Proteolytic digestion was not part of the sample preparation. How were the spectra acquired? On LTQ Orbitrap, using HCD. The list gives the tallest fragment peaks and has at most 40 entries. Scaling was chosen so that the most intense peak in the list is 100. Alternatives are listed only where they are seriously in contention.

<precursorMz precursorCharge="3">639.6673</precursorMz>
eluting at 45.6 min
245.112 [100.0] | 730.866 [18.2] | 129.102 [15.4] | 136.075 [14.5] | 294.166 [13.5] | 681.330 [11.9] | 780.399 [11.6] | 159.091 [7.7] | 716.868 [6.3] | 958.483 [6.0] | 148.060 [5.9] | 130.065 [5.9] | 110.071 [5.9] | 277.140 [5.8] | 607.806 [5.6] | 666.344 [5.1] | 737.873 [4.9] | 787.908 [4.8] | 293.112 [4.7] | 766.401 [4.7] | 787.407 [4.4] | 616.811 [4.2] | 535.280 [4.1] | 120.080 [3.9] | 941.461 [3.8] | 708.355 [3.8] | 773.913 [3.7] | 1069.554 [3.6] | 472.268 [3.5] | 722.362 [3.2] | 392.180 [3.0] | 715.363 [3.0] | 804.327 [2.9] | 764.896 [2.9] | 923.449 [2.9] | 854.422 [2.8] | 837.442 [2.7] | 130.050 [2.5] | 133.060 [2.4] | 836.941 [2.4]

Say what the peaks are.
148.060 is y1 +E, 245.112 is y2 +P, 294.166 is b2 +HR, 666.344 is b5 +PQF, 854.422 is b7 +ST, 941.461 is b8 +S, 1069.554 is b9 +K, 535.280 is b9^2, 616.811 is b10^2 +Y, 681.330 is b11^2 +E, 730.866 is b12^2 +V, 780.399 is b13^2 +V, 836.941 is b14^2 +I, 130.050 is y1-H2O, 277.140 is b2-NH3, 923.449 is b8-H2O, 607.806 is b10-H2O^2, 293.112 is internal-YE, 392.180 is internal-YEV, 110.071 is Imm-H, 120.080 is Imm-F, 136.075 is Imm-Y, 837.442 is b14^2 iso1

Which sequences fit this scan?
  HRPQFSTSKYEVVIPE (0.99)

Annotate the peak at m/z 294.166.
Assignment for m/z 294.166: b2, i.e. the first 2 residues (HR), charge 1+.

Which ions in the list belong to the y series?
y1 and y2.

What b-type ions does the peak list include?
b2, b5, b7, b8, b9, b10, b11, b12, b13 and b14.